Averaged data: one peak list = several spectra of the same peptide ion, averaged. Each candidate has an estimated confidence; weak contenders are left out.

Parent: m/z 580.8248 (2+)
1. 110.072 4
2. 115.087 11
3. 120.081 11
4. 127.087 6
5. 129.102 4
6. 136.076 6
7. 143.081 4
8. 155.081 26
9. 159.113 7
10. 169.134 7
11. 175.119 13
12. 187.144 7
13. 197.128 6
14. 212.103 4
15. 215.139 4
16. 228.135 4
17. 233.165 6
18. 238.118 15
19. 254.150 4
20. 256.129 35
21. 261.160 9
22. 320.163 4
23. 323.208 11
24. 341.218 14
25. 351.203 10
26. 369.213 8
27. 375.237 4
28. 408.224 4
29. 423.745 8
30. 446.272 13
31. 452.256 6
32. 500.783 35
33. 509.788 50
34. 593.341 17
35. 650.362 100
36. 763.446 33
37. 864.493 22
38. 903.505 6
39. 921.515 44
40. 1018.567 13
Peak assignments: y6 at 650.362; y10²⁺ at 509.788; y9 at 921.515; PGT internal at 256.129; y10-H2O²⁺ at 500.783; y7 at 763.446; PG internal at 155.081; y8 at 864.493; y5 at 593.341; PGT-H2O internal at 238.118; y4 at 446.272; y1 at 175.119; y10 at 1018.567; Imm-F at 120.081; a1 at 115.087; y8-H2O²⁺ at 423.745; PGTI internal at 369.213; TI-CO internal at 187.144; PG-CO internal at 127.087; TI-H2O internal at 197.128; y9-H2O²⁺ at 452.256; y9-H2O at 903.505; FAT internal at 320.163; y3 at 375.237; TI internal at 215.139; b1 at 143.081
Proposed peptides:
- [+43.0058]-VPGTIGFATVR 0.99
Modifications: carbamylation on the N-terminus
Elemental formula: C52H85N15O15
Calculated monoisotopic mass: 1159.6350 Da
Intensity explained: 84%
Bond coverage: 9 of 10
From protein: 4-hydroxy-tetrahydrodipicolinate reductase (dapB, P04036)
Residues: 202-212
Protein's organism: Escherichia coli

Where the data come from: The sample analysed here came from Escherichia coli. Acquired with HCD fragmentation.